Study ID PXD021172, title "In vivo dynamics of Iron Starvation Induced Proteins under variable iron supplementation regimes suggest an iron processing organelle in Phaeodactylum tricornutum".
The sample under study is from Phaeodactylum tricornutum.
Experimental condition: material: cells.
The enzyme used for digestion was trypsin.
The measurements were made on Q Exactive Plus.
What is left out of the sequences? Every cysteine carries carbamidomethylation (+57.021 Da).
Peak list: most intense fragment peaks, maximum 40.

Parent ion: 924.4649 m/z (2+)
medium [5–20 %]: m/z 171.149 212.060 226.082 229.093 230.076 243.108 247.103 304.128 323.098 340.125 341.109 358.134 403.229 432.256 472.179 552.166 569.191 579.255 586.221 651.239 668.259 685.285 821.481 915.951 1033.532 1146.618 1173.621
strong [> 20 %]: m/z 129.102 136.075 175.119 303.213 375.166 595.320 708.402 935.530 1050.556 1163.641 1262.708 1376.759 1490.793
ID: DNQNNVLDNLLYEKR
Confidence in the match: near certain, 99%
Other candidates: none close
Chemical formula: C78H126N24O28
Calculated monoisotopic mass: 1846.9173 Da
Share of listed intensity explained: 82%
Source protein: Limiting CO2-inducible protein B/C beta carbonyic anhydrase domain-containing protein (pt43233, A0A173LZ50)
Taxon: Phaeodactylum tricornutum
Measured neutral mass: 1846.915 Da
Residues the ladder does not order: D1-N2
Annotation: 175.119 y1, 303.213 y2, 432.256 y3, 595.320 y4, 708.402 y5, 821.481 y6, 935.530 y7, 1050.556 y8, 1163.641 y9, 1262.708 y10, 1376.759 y11, 1490.793 y12, 230.076 b2, 358.134 b3, 472.179 b4, 586.221 b5, 685.285 b6, 1033.532 y8-NH3, 1146.618 y9-NH3, 340.125 b3-H2O, 341.109 b3-NH3, 569.191 b5-NH3, 668.259 b6-NH3, 915.951 parent-NH3²⁺, 229.093 internal-NN, 243.108 internal-NQ, 136.075 imm. Y